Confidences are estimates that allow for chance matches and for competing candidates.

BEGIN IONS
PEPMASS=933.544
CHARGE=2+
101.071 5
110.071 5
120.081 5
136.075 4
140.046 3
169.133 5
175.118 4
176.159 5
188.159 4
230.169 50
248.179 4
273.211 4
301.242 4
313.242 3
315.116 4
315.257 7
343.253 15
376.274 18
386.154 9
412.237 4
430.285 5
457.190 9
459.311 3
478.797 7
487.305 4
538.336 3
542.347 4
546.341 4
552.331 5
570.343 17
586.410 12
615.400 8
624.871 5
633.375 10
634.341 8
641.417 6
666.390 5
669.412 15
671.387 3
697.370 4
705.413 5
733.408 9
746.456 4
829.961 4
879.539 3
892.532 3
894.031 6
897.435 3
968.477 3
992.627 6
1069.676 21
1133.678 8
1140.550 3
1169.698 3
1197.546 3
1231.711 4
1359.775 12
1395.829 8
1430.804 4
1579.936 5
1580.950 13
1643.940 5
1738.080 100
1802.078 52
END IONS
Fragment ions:
- y(1) +K[TMT6plex], 376.274
- y(4) +SSM[Oxidation], 697.370
- y(8), 1133.678
- b(1) +[TMT6plex]-L, 343.253
- b(2) +S, 430.285
- b(3) +G, 487.305
- b(4) +M[Oxidation], 634.341
- b(5) +V, 733.408
- y(3)-CH4SO, 546.341
- y(4)-CH4SO, 633.375
- y(5)-CH4SO, 746.456
- y(8)-CH4SO, 1069.676
- b(4)-CH4SO, 570.343
- b(5)-CH4SO, 669.412
- b(8)-CH4SO, 992.627
- a(1), 315.257
- a(3), 459.311
- a(5), 705.413
- cleaved tag, 230.169
ID: [TMT6plex]-LSGM[Oxidation]VPLLISSM[Oxidation]K[TMT6plex]
Conf.: 90%
Modified residues: a TMT 6/10/11-plex tag on the N-terminus, oxidation on M4, oxidation on M12 and a TMT 6/10/11-plex tag on K13
Chemical formula: C77[13C]8H150N16[15N]2O23S2
Share of listed intensity explained: 36%
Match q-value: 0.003
From protein: Vinculin (NEMVEDRAFT_v1g245872, A7SKI3)
Location: 197-209
Organism: Nematostella vectensis
Neutral mass: 1865.073 Da

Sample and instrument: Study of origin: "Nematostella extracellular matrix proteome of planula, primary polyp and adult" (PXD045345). The sample material stems from Nematostella vectensis. The sample: material: decellularized mesoglea (extracellular matrix). Proteins were subjected to digestion with trypsin. Instrument used: Q Exactive.